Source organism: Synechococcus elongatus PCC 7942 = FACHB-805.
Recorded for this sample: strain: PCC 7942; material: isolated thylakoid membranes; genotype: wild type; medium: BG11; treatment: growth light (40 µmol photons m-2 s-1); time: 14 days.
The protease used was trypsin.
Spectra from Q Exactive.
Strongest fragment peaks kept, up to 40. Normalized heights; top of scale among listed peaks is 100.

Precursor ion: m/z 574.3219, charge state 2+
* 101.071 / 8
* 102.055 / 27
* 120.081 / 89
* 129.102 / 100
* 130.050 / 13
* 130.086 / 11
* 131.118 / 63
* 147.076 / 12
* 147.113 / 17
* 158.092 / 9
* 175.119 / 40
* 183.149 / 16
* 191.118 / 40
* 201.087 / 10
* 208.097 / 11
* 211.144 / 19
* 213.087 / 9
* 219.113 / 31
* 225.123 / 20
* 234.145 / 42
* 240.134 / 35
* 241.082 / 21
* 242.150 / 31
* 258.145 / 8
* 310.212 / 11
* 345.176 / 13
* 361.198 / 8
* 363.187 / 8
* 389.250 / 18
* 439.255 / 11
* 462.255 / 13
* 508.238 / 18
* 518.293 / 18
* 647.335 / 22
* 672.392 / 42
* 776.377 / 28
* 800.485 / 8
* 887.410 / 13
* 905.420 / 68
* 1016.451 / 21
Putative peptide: FAEKPIVESK
Certainty: confident
Other possibilities: none close
Molecular formula: C53H86N12O16; Monoisotopic mass: 1146.6285 Da; Share of listed intensity explained: 46%; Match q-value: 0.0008; Protein's organism: Synechococcus elongatus; Observed mass: 1146.629 Da; Residues whose order the peaks leave open: F1-A2, P5-I6
Fragment assignments: 147.113 -> y1, 234.145 -> y2, 363.187 -> y3, 462.255 -> y4, 672.392 -> y6, 800.485 -> y7, 219.113 -> b2, 129.102 -> y1-H2O, 130.086 -> y1-NH3, 345.176 -> y3-H2O, 191.118 -> a2, 310.212 -> internal PIV, 439.255 -> internal PIVE, 102.055 -> immonium E, 120.081 -> immonium F